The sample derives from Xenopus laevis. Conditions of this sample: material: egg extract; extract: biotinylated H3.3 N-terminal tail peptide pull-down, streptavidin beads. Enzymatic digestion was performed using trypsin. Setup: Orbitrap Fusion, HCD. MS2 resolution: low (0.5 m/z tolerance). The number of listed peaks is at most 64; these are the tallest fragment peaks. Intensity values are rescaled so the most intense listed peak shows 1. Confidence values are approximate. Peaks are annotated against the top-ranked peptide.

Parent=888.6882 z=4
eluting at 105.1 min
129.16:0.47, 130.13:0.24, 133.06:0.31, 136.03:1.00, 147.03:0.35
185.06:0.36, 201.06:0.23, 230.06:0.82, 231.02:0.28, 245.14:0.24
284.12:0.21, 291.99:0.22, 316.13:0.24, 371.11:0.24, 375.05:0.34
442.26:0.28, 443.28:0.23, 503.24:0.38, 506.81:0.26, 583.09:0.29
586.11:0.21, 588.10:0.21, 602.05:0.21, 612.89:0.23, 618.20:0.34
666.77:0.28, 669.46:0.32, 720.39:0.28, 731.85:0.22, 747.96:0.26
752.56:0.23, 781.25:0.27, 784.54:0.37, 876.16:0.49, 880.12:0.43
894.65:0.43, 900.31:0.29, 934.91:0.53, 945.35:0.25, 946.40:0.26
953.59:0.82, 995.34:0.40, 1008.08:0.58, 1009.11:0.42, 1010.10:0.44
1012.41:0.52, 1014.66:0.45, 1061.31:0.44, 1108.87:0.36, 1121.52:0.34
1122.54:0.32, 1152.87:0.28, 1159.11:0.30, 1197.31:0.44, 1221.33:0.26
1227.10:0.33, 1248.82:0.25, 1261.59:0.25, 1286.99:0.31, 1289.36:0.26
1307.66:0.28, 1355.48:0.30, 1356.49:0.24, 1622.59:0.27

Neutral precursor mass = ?
In daltons, 3550.724, from (m/z − 1.00728) × 4.

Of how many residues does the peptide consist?
The peptide has 30 residues.

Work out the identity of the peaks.
- y1-H2O, 129.16
- immonium Y, 136.03
- y1, 147.03
- b2, 230.06
- y2-NH3, 245.14
- b3-NH3, 284.12
- y3, 375.05
- y4, 503.24
- b9^2, 506.81
- y5, 618.20
- y6, 781.25
- b7, 784.54
- y7, 894.65
- y16^2, 953.59
- b9-NH3, 995.34
- b9, 1012.41
- y9, 1121.52
- y20^2, 1221.33
- y21-H2O^2, 1261.59
- y10, 1307.66
- b12, 1355.48
- b12 13C, 1356.49
- y13, 1622.59

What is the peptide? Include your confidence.
DNAEVRVNNVEDYQAIVDAEWNILYDKLDK
Reliability: secure, 99%

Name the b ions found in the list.
b2, b7, b9 and b12.

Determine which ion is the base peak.
Peak m/z 136.03 -> immonium Y: the immonium ion of tyrosine.